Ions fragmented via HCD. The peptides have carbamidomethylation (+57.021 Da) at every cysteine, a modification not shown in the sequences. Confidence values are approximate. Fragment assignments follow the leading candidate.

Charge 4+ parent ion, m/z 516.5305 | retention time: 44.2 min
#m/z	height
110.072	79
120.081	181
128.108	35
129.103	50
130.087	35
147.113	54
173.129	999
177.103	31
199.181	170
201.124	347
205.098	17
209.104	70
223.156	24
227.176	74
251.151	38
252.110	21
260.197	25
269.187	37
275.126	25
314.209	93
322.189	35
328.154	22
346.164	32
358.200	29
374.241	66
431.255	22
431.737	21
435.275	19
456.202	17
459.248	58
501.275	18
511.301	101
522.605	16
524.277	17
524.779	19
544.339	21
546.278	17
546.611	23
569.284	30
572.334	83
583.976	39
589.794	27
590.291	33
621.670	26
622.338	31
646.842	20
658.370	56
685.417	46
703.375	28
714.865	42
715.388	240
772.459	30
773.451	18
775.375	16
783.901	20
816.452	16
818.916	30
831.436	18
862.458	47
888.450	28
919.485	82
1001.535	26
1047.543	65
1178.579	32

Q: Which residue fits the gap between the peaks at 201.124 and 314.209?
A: Gap of 113.085 observed, consistent with residue mass 113.084 for leucine or isoleucine (L/I).

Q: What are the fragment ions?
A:
m/z 147.11: y1
m/z 260.20: y2
m/z 374.24: y3
m/z 511.30: y4
m/z 658.37: y5
m/z 715.39: y6
m/z 358.20: y6^2
m/z 862.46: y7
m/z 431.74: y7^2
m/z 919.49: y8
m/z 1047.54: y10
m/z 524.28: y10^2
m/z 1178.58: y11
m/z 589.79: y11^2
m/z 714.87: y13^2
m/z 522.61: y14^3
m/z 818.92: y15^2
m/z 546.28: y15^3
m/z 583.98: y16^3
m/z 621.67: y17^3
m/z 201.12: b2
m/z 314.21: b3
m/z 772.46: b7
m/z 703.38: b14^2
m/z 129.10: y1-H2O
m/z 130.09: y1-NH3
m/z 173.13: a2
m/z 177.10: GF-CO internal
m/z 199.18: LI-CO internal
m/z 205.10: GF internal
m/z 209.10: AH internal
m/z 223.16: HI-CO internal
m/z 227.18: LI internal
m/z 251.15: HI internal
m/z 252.11: HN internal
m/z 275.13: HH internal
m/z 322.19: LAH internal
m/z 346.16: AHH internal
m/z 435.28: ILAH internal
m/z 456.20: GFHN internal
m/z 459.25: LAHH internal
m/z 110.07: immonium H
m/z 120.08: immonium F
m/z 524.78: y10^2 isotope
m/z 546.61: y15^3 isotope
m/z 590.29: y11^2 isotope

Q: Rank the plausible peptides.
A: SLILAHHIMGAGFGFHNIK
P(correct): 0.99

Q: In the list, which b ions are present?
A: b2, b3, b7 and b14.

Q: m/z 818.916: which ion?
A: At m/z 818.916 the ion is y15^2, which denotes the last 15 residues (AHHIMGAGFGFHNIK), charge 2+.